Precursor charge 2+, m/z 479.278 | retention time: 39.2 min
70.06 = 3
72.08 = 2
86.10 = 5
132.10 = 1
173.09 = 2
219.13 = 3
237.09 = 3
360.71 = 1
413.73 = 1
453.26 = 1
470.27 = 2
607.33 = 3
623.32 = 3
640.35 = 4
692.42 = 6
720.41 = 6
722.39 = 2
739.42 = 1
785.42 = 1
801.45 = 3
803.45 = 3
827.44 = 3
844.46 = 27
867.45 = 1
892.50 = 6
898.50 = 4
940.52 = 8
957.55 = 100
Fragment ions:
| m/z | ion |
|---|---|
| 957.55 | precursor |
| 86.10 | imm(L/I) |
| 640.35 | b5 |
| 623.32 | b5-NH3 |
| 219.13 | y2 |
| 70.06 | imm(P) |
| 801.45 | y7 |
| 722.39 | b6-NH3 |
| 470.27 | precursor-H2O^2 |
| 72.08 | imm(V) |
| 413.73 | b7^2 |
| 132.10 | y1 |
| 739.42 | b6 |
Likeliest peptide: RPRTEVSL (confident)
Modified residues: none | Bonds covered: 4 of 7 | From protein: Trafficking protein particle complex subunit 5 (TRAPPC5, Q8IUR0) | Neutral mass: 956.541 Da
Likely also present: APRQPGLM[+15.9949]A (2+, m/z 478.75): y2 237.09, b4 453.26, b6 607.33, b7 720.41, b8 867.45

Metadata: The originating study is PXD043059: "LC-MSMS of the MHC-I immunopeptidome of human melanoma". The analysed material came from Homo sapiens. Conditions of this sample: extract: MHC class I immunoprecipitated peptides. Keep in mind that nobody digested this sample with a protease before measuring it. Mass spectrometer used: orbitrap.